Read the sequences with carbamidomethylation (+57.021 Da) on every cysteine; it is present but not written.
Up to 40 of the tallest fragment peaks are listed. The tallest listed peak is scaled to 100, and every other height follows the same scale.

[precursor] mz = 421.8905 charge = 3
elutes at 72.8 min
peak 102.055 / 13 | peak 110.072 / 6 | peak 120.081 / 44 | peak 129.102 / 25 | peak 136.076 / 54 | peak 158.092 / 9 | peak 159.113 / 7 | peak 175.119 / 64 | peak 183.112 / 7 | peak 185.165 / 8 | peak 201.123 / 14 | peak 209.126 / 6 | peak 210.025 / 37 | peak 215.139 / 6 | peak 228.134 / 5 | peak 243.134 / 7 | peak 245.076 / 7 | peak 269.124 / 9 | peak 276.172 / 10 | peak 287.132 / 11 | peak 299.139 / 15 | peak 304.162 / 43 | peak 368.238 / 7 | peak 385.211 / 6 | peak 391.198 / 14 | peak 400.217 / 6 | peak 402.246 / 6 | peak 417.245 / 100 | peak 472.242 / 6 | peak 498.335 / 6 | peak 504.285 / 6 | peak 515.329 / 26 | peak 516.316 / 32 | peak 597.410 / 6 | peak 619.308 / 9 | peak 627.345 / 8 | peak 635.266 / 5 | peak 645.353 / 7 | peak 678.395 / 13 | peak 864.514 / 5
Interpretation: FKDIDEVIER (prob. 0.98)
Error: -0.8 ppm | Matched intensity: 60% | Cleavages seen: 8 of 9 | Residues the ladder does not order: F1-K2
Marked peaks: y3 417.245 | y1 175.119 | Imm-F 120.081 | y2 304.162 | y4 516.316 | b3 391.198 | Imm-E 102.055 | y2-17 287.132 | b2 276.172 | b5 619.308 | y1-17 158.092 | y5-18 627.345 | int(IE) 243.134 | int(DE) 245.076 | y5 645.353 | int(IE-28) 215.139 | b4 504.285 | y3(2+) 209.126 | y3-17 400.217 | b8-17(2+) 472.242

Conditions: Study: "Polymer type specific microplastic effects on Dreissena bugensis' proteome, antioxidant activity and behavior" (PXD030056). Derived from Dreissena rostriformis bugensis. The sample: material: digestive gland. Proteins were proteolysed with trypsin. The peptides were measured on Q Exactive HF-X.